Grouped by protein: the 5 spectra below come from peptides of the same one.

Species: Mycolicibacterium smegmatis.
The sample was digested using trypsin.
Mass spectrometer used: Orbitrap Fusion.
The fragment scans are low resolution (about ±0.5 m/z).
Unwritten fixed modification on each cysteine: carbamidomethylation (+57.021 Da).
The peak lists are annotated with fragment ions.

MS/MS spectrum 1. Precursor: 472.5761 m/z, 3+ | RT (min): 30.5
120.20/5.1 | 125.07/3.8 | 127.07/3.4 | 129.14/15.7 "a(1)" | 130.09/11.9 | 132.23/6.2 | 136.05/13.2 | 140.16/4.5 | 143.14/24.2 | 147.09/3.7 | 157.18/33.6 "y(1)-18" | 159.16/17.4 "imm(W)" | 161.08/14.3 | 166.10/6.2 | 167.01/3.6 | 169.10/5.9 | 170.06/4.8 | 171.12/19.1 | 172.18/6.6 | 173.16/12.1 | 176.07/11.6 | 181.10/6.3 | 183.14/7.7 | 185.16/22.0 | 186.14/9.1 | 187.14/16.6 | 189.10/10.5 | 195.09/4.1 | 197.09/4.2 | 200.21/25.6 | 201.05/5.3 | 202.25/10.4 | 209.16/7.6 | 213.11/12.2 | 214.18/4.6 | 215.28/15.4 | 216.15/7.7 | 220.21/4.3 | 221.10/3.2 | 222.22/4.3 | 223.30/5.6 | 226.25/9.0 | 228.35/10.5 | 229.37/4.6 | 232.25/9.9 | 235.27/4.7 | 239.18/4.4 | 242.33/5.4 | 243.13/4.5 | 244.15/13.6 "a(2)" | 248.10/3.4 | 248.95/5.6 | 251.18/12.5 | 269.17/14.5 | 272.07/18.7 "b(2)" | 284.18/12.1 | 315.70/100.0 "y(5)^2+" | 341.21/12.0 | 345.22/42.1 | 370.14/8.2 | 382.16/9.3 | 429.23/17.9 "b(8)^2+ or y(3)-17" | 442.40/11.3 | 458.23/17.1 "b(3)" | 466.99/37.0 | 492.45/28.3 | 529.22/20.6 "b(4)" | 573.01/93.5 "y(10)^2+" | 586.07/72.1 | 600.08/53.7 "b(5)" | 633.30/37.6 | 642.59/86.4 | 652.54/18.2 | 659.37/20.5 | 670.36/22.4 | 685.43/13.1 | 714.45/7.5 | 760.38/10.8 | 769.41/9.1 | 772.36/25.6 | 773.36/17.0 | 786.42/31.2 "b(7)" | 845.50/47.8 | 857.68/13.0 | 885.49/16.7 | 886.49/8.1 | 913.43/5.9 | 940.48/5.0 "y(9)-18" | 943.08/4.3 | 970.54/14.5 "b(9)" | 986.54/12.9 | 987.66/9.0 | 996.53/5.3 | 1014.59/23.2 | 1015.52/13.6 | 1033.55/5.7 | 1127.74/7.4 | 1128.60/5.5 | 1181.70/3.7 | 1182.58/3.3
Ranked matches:
#1 RDWAAADAIRDR - 99%

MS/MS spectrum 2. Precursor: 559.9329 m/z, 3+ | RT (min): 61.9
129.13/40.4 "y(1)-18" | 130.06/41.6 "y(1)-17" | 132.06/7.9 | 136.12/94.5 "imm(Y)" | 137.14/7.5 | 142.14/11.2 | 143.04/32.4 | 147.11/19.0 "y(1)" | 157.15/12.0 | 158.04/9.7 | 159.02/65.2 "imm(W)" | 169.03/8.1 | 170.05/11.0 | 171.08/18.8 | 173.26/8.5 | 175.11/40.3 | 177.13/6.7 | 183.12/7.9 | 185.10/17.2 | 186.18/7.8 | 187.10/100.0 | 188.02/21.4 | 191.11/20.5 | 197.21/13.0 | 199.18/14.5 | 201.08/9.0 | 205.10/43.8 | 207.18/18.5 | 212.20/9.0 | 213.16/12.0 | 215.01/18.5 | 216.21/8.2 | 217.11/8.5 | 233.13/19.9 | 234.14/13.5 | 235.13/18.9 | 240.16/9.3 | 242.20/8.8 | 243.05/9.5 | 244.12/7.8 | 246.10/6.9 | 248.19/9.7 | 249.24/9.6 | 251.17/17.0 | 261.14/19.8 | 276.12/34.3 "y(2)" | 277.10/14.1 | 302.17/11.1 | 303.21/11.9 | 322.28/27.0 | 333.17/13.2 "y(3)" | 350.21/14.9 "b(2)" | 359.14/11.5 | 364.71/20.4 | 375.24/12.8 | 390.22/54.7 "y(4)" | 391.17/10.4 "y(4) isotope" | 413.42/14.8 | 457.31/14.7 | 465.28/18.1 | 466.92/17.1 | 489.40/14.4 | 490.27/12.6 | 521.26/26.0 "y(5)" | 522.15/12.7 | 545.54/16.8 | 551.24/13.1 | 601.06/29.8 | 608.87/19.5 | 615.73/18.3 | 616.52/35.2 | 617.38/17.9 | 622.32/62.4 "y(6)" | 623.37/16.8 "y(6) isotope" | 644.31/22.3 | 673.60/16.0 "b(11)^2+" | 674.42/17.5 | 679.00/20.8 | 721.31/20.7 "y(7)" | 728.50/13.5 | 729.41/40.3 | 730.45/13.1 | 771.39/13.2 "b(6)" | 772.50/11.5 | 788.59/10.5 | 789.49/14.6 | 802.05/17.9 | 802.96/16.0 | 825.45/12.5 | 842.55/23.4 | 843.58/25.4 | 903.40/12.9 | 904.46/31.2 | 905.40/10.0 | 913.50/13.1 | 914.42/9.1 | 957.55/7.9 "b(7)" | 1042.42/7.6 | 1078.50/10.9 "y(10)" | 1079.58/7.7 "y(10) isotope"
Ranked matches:
#1 YWLHNGWVTMGGEK - 98%

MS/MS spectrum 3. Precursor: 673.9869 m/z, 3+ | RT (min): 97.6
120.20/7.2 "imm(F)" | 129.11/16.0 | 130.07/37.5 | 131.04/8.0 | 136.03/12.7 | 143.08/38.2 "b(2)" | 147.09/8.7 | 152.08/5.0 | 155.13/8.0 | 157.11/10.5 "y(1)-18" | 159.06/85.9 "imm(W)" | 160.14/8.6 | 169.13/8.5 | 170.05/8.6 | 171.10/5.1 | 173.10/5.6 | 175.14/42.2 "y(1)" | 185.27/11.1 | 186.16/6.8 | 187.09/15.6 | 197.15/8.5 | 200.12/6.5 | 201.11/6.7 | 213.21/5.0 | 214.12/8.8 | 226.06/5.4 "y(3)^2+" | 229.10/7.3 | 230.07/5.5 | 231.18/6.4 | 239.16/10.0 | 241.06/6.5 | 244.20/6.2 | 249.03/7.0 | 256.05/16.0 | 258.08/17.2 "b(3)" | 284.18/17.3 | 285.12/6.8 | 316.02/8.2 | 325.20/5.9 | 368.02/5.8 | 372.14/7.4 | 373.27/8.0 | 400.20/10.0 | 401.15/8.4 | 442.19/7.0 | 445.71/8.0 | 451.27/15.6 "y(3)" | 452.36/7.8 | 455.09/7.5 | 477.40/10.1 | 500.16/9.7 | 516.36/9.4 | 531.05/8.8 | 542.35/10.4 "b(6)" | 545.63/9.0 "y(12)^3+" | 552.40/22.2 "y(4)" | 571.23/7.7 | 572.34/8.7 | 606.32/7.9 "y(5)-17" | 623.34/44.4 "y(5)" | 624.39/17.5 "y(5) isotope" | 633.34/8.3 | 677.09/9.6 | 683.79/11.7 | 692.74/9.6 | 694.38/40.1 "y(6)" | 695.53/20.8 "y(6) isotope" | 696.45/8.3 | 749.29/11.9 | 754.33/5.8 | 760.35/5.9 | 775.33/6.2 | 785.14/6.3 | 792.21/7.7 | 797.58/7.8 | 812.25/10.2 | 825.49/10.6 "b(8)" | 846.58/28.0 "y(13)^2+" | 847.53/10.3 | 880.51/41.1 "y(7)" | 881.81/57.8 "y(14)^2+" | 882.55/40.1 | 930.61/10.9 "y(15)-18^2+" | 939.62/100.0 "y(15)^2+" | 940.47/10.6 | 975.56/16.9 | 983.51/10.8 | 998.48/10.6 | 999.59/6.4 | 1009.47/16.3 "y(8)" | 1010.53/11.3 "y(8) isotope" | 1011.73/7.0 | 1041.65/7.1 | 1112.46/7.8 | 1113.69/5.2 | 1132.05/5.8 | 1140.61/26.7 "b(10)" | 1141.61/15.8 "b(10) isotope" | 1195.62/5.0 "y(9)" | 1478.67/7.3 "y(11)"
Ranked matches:
#1 AADAGRPWWEWAATFER - 99%

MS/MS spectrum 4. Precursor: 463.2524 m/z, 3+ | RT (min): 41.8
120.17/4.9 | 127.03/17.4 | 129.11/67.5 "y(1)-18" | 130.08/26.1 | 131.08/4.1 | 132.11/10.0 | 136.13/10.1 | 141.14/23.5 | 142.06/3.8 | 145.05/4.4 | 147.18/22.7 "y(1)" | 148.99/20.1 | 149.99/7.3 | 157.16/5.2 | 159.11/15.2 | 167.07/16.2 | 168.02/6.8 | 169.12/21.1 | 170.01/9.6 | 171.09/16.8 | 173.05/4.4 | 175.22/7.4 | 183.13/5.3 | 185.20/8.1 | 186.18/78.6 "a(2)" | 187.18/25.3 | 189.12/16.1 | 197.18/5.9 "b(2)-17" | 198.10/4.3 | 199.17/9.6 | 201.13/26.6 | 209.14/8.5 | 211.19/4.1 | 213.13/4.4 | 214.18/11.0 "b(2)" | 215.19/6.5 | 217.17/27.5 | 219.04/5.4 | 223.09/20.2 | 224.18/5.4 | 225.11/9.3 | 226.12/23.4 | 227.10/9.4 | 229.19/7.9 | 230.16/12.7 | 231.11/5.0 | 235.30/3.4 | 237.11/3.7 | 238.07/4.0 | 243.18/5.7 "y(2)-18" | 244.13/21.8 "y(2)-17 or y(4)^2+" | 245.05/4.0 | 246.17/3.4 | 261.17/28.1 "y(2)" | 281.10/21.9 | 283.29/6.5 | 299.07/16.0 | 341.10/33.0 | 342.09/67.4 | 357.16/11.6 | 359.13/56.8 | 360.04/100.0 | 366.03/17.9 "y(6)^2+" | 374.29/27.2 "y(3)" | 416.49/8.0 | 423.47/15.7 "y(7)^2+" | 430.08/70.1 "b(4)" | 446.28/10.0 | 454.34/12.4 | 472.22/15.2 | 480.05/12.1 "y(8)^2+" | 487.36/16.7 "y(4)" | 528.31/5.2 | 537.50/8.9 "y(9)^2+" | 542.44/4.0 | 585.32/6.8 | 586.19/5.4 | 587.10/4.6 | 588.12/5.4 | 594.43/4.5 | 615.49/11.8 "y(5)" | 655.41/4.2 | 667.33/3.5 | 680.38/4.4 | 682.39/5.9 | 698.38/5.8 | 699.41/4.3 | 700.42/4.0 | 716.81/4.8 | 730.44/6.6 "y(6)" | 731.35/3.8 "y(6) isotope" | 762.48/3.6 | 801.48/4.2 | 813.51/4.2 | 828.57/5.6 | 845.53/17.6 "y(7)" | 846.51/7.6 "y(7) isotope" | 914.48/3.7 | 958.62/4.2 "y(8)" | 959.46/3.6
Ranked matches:
#1 NVTDIDDKILNK - 99%

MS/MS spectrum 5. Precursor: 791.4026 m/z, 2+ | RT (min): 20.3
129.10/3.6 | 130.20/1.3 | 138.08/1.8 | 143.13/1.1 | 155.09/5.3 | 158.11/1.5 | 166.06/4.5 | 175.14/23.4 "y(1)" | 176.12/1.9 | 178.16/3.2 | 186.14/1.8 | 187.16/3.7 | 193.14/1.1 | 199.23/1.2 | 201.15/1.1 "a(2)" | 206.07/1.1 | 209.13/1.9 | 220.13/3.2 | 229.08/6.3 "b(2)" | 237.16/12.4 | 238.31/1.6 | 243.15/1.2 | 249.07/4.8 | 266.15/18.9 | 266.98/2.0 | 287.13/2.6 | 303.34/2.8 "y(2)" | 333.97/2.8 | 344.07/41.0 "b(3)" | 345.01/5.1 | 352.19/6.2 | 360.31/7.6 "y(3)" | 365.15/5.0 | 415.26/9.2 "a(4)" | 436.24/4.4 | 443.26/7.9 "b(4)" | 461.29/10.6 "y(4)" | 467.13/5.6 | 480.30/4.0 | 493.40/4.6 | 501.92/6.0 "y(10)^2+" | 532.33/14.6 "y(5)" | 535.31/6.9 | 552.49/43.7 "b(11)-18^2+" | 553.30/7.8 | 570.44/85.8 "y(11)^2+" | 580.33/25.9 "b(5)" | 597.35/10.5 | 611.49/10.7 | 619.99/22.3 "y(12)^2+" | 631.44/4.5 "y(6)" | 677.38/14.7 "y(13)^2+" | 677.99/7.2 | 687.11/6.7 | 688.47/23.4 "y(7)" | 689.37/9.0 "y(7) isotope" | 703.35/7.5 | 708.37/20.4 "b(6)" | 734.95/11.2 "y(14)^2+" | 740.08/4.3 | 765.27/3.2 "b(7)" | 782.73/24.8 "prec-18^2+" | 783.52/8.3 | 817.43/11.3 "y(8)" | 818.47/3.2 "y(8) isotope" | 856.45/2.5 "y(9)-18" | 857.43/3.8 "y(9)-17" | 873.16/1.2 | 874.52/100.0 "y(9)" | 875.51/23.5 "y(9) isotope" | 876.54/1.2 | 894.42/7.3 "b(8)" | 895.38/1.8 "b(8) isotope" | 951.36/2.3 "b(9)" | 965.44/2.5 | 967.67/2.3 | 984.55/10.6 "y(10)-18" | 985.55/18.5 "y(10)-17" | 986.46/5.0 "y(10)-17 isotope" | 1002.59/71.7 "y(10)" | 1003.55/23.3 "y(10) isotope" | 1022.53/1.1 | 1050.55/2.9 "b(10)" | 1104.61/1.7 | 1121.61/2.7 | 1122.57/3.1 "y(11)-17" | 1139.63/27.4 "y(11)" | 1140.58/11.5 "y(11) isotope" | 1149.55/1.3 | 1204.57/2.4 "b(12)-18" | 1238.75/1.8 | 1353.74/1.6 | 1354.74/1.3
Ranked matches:
#1 IDDVHQGEGVATGKR - 99%

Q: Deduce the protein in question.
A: Cysteine--tRNA ligase (cysS, A0R558).

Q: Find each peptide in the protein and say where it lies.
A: NVTDIDDKILNK (80-91), AADAGRPWWEWAATFER (92-108), IDDVHQGEGVATGKR (173-187), YWLHNGWVTMGGEK (263-276), RDWAAADAIRDR (442-453).

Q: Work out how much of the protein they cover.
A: 70 of 477 residues (15%).